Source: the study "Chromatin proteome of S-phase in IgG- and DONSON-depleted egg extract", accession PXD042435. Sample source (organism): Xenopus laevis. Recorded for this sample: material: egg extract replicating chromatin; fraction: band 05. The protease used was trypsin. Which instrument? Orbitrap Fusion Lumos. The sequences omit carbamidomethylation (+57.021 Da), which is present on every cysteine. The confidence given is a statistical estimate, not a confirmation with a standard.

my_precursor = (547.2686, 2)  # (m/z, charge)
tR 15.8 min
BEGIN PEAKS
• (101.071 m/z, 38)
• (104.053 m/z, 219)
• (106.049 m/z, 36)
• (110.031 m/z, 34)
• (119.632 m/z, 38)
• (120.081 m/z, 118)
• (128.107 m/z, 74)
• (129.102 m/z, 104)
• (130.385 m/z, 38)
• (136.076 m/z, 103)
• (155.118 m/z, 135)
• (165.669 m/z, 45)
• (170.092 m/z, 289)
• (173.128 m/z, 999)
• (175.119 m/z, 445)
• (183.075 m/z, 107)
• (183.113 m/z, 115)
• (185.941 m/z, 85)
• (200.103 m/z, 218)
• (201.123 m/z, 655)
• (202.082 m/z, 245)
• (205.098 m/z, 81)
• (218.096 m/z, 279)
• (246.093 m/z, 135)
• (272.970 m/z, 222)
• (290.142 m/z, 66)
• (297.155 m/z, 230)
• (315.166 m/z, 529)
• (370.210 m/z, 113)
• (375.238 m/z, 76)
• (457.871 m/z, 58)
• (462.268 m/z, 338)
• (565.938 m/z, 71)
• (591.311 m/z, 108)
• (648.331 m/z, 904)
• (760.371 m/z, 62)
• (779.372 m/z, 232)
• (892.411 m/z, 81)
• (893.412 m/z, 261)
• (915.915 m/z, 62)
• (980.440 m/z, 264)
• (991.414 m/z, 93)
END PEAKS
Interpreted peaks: [(173.128, "a_2"), (648.331, "y_6"), (201.123, "b_2"), (315.166, "b_3"), (175.119, "y_1"), (462.268, "y_4"), (218.096, "NM-CO internal"), (980.440, "y_9"), (893.412, "y_8"), (202.082, "SN internal"), (779.372, "y_7"), (297.155, "b_3-H2O"), (104.053, "immonium M"), (246.093, "NM internal"), (183.113, "b_2-H2O"), (591.311, "y_5"), (375.238, "y_3")]
Leading candidate: LSNMGESSLR (confident, 99%)
Neutral mass: 1092.523 Da